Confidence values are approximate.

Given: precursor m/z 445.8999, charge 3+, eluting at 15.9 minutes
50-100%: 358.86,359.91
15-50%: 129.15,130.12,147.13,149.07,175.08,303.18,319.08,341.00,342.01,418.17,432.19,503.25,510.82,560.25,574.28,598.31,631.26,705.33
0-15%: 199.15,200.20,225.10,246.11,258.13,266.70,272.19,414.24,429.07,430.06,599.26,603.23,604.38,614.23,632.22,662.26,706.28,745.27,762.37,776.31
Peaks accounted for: 147.13 is y1+ | 246.11 is y2+ | 303.18 is y3+ | 414.24 is b3-H2O+ or y4-H2O+ | 432.19 is y4+ or b3+ | 503.25 is y5+ | 560.25 is b4+ | 574.28 is y6+ | 614.23 is b5-NH3+ | 631.26 is b5+ | 632.22 is b5+ isotope | 705.33 is y7+ | 706.28 is y7+ isotope | 745.27 is b6-NH3+ | 762.37 is b6+ | 776.31 is y8+
Best match: QRFQAMAAEGVK
Certainty: 99%
Molecular formula: C57H94N18O17S | Share of listed intensity explained: 32% | Bonds covered: 7 of 11 | Residues whose order the peaks leave open: Q1-Q4, A8-E9

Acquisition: enzyme=trypsin. Recorded with HCD fragmentation (instrument: Orbitrap Fusion). Expect fragment mass errors of up to 0.5 m/z.